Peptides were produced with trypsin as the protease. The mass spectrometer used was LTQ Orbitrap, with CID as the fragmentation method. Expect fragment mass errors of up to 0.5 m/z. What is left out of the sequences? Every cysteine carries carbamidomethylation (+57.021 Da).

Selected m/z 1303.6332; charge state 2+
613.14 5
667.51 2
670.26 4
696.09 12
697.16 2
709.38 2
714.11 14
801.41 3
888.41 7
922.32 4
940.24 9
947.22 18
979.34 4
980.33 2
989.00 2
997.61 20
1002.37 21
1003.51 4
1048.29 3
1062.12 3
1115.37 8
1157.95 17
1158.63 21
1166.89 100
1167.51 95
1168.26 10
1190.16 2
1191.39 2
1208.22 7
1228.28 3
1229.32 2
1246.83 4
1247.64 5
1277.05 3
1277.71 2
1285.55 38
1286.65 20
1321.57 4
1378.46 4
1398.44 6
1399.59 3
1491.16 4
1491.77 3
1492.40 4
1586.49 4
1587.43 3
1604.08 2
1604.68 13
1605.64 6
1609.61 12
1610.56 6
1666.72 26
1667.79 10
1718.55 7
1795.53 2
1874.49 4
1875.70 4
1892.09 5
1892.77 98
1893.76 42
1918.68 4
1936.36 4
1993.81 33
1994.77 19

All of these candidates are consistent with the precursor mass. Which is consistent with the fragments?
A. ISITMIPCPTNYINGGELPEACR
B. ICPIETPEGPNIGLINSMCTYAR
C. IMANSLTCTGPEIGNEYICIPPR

Candidate B, ICPIETPEGPNIGLINSMCTYAR.

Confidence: 99%
Matched peaks:
1166.89,y21++
1892.77,y17
1893.76,y17 isotope
1285.55,y11
1993.81,y18
1666.72,y15
1002.37,y8
1286.65,y11 isotope
997.61,y18++ or b9
1994.77,y18 isotope
947.22,y17++
1157.95,y21-H2O++
714.11,b6
1604.68,b15
696.09,b6-H2O
1609.61,y14
1667.79,y15 isotope
940.24,b8
1115.37,y9
888.41,y7
1605.64,b15 isotope
1398.44,y12
1610.56,y14 isotope
613.14,b5
670.26,y5
1378.46,b13
979.34,b9-H2O
1003.51,y8 isotope
922.32,b8-H2O
1321.57,b12
1918.68,b18-H2O
1228.28,y10
1062.12,y19++
1491.77,b14
1399.59,y12 isotope
801.41,y6
1229.32,y10 isotope
697.16,b6-H2O isotope
980.33,b9-H2O isotope